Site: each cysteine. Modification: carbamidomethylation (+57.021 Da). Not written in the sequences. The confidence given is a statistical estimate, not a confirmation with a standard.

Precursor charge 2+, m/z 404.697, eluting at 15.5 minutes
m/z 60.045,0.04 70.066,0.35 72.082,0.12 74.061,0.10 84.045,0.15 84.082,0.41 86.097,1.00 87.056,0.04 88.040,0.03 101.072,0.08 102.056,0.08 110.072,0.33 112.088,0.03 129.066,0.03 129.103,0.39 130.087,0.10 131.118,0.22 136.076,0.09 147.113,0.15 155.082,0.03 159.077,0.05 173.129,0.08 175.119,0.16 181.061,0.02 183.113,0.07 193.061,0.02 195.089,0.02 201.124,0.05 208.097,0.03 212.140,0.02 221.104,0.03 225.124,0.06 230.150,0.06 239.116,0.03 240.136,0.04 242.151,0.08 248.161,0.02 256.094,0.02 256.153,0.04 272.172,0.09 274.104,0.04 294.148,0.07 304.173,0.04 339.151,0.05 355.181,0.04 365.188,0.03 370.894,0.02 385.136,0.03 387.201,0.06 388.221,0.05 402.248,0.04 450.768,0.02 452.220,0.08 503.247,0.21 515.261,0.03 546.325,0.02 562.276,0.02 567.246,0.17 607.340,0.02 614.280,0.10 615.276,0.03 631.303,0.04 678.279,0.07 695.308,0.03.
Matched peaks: 86.10 imm(L/I), 84.08 imm(K-NH3), 129.10 y1-H2O, 503.25 y5-CH4SO, 567.25 y5, 147.11 y1, 84.05 imm(Q-NH3), 130.09 y1-NH3, 242.15 b2, 452.22 y4, 101.07 imm(Q), 678.28 y6-NH3, 294.15 y2, 225.12 b2-NH3, 230.15 y2-CH4SO, 339.15 y6-H2O^2, 388.22 y4-CH4SO, 631.30 y6-CH4SO, 274.10 DSA internal, 60.05 imm(S), 88.04 imm(D), 365.19 y3, 695.31 y6, 256.09 DSA-H2O internal
Candidate: LQDSAM[Oxidation]K, 99%
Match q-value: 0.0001
Species: Mus musculus
Neutral mass: 807.379 Da
Stretches of unproven order: none

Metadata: The specimen is from Mus musculus. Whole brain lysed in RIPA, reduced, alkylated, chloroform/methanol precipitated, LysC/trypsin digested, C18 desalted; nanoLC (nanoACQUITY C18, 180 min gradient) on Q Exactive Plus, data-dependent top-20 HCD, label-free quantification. Experimental condition: material: whole brain; genotype: wild type (Grb2 fl/fl control). Digest: trypsin. MS2 spectra: HCD, acquired on Q Exactive Plus.